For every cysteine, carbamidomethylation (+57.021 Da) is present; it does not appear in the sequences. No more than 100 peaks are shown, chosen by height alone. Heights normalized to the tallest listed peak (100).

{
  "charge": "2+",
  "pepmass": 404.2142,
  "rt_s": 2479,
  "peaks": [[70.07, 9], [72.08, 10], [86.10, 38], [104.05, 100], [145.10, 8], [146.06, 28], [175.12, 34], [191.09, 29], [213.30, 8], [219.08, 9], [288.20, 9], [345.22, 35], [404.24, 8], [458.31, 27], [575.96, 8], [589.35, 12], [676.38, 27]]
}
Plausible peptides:
1. MSMIGIR: secure
Monoisotopic mass: 806.4143 Da; Precursor mass error: -0.5 ppm; Matched intensity: 80%; Measured neutral mass: 806.414 Da
Ions assigned:
immonium M: 104.05
immonium L/I: 86.10
y3: 345.22
y1: 175.12
a2: 191.09
y4: 458.31
y6: 676.38
y5: 589.35
b2: 219.08
y2: 288.20

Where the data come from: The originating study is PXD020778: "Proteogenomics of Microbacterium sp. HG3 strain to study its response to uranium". Organism of origin: Microbacterium sp. Recorded for this sample: strain: HG3. Digestion of the proteins employed trypsin. Acquired on Q Exactive HF.